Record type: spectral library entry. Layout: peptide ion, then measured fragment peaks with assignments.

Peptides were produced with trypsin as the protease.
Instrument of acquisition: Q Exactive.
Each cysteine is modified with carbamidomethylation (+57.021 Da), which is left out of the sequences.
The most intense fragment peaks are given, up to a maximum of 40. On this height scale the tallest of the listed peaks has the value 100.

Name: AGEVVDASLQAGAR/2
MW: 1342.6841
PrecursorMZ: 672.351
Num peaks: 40
102.055 32 imm E
129.066 36 b2
129.103 10
136.076 19
157.133 14
171.076 10
171.149 7
175.119 17 y1
183.113 10 internal-SL-H2O
185.129 7
187.072 19 internal-GE
187.108 6 internal-VD-CO
189.086 11
199.181 25
201.124 15 internal-SL
215.102 6 internal-VD
217.082 34
227.176 7
229.118 15 internal-EV
258.109 78 b3
258.155 18
286.141 12 internal-GEV
302.098 6
316.151 12
322.154 10
329.182 17 a4
357.176 26 b4
374.215 7 y4
502.273 8 y5
587.333 7
615.354 11 y6
702.391 29 y7
749.321 6
773.426 68 y8
836.351 28
888.452 100 y9
909.412 7
965.388 17
987.519 88 y10
1086.586 13 y11
Estimated probability: 0.99

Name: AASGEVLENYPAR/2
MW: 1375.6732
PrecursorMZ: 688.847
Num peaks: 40
102.055 11 imm E
110.072 13
115.087 10 a2
129.103 7
130.065 5
136.076 100 imm Y
138.092 5
143.082 9 b2
145.061 7
147.113 5
156.103 6
158.094 4 y1-NH3
175.119 45 y1
183.113 21
187.072 4
201.124 63
209.104 5
211.108 7
229.119 27
239.114 4
265.119 14
274.104 11 internal-SGE
293.114 20
317.176 20
326.182 7 y3-NH3
343.209 9 y3
361.183 6
374.169 6
498.245 14
599.294 24
620.315 11 y5
670.329 44
749.360 17 y6
856.408 58
862.448 27 y7
961.509 13 y8
967.431 5
985.450 27
1147.574 8 y10
1148.510 39
Estimated probability: 0.99

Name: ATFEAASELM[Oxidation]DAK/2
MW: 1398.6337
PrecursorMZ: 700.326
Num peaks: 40
100.075 6
110.072 3
120.081 100 imm F
129.103 6 y1-H2O
136.076 3
145.098 7 a2
147.113 5 y1
155.082 7 b2-H2O
173.092 6 b2
175.120 3
197.129 3
203.118 4
217.083 5 internal-SE
218.151 10 y2
221.129 12 internal-TF-CO
231.113 4 internal-TF-H2O
244.093 6
249.124 23 internal-TF
277.119 22 internal-FE
302.151 14 b3-H2O
312.157 3
333.178 9 y3
348.157 8 internal-FEA
376.154 3 internal-LM[Oxidation]D
416.217 8 y4-CH4SO
431.194 3 b4-H2O
480.215 9 y4
529.300 9 y5-CH4SO
593.298 9 y5
658.341 3 y6-CH4SO
722.338 3 y6
745.379 10 y7-CH4SO
746.372 3
809.369 12 y7
816.410 17 y8-CH4SO
880.411 11 y8
887.449 17 y9-CH4SO
951.455 10 y9
952.443 3
1016.482 5
Estimated probability: 0.99